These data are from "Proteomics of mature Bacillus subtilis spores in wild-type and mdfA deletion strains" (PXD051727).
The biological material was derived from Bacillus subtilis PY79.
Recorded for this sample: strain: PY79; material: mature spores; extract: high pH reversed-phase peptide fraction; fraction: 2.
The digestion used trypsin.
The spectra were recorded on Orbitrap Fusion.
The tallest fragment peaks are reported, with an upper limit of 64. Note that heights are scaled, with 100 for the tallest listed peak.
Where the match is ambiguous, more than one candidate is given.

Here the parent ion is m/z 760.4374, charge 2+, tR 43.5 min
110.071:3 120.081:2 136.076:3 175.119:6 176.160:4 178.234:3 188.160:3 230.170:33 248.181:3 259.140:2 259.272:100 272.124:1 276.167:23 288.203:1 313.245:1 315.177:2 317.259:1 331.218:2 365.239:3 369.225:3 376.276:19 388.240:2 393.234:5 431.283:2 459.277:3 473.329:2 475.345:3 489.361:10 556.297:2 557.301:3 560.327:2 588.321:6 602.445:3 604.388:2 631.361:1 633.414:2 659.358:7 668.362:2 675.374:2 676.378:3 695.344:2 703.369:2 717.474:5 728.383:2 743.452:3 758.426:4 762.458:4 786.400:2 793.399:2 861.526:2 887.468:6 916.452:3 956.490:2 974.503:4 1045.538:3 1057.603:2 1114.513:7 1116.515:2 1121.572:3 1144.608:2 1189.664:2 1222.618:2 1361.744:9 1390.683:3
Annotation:
230.170	whole tag
272.124	int AEA
331.218	b1
376.276	y1
388.240	b2
431.283	a3
459.277	b3
475.345	y2
560.327	a4
588.321	b4
631.361	a5
633.414	y4
659.358	b5
758.426	b6
762.458	y5
861.526	y6
887.468	b7
956.490	b8-18
974.503	b8
1045.538	b9
1144.608	b10
1189.664	y10
Peptide: [TMT6plex]-TGAEAVESAVK[TMT6plex]
Certainty: 0.99
Modified residues: a TMT 6/10/11-plex tag on the N-terminus and a TMT 6/10/11-plex tag on K11; Monoisotopic mass: 1518.8659 Da; Share of listed intensity explained: 32%; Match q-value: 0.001; From protein: Ornithine aminotransferase (rocD, P38021); Position in protein: 108-118; Peptide ends: one end was not made by the enzyme; Order taken from the database: none